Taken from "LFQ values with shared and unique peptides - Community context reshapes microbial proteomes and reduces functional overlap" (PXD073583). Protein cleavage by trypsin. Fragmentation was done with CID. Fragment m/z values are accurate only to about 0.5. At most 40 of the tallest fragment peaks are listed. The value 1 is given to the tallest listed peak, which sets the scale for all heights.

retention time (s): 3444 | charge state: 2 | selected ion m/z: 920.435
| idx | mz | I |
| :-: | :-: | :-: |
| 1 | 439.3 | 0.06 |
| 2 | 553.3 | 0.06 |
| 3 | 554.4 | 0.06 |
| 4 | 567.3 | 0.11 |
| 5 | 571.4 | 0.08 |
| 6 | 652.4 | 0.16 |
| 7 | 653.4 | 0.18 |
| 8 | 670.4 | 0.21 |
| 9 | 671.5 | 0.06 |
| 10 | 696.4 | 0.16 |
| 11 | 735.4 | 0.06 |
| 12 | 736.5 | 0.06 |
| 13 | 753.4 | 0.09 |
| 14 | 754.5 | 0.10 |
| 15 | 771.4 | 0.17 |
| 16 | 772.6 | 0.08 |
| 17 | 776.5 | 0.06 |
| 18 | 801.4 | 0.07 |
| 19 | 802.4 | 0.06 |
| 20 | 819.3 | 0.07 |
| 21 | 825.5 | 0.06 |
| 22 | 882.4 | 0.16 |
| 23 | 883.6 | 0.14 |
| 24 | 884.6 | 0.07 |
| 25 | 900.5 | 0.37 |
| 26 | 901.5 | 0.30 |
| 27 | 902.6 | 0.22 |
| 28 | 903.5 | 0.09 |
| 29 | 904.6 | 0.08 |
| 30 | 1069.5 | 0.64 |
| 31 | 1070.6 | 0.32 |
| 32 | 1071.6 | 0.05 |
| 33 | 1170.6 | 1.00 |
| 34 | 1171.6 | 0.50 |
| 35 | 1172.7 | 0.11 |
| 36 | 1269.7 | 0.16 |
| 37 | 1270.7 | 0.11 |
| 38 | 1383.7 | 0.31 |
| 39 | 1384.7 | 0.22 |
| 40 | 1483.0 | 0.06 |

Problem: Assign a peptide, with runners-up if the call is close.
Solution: EVEVNVTFPEEYQEK - 99%

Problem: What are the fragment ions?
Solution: 439.3 (b_4-H2O) | 553.3 (b_5-H2O) | 567.3 (y_4) | 571.4 (b_5) | 652.4 (b_6-H2O) | 653.4 (b_6-NH3) | 670.4 (b_6) | 671.5 (b_6 isotope) | 696.4 (y_5) | 753.4 (b_7-H2O) | 754.5 (b_7-NH3) | 771.4 (b_7) | 772.6 (b_7 isotope) | 825.5 (y_6) | 900.5 (b_8-H2O) | 1069.5 (y_8) | 1070.6 (y_8 isotope) | 1170.6 (y_9) | 1171.6 (y_9 isotope) | 1269.7 (y_10) | 1270.7 (y_10 isotope) | 1383.7 (y_11) | 1384.7 (y_11 isotope)

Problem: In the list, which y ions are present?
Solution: y4, y5, y6, y8, y9, y10 and y11.

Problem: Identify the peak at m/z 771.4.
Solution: It is b_7 at m/z 771.4: the first 7 residues (EVEVNVT), charge 1+.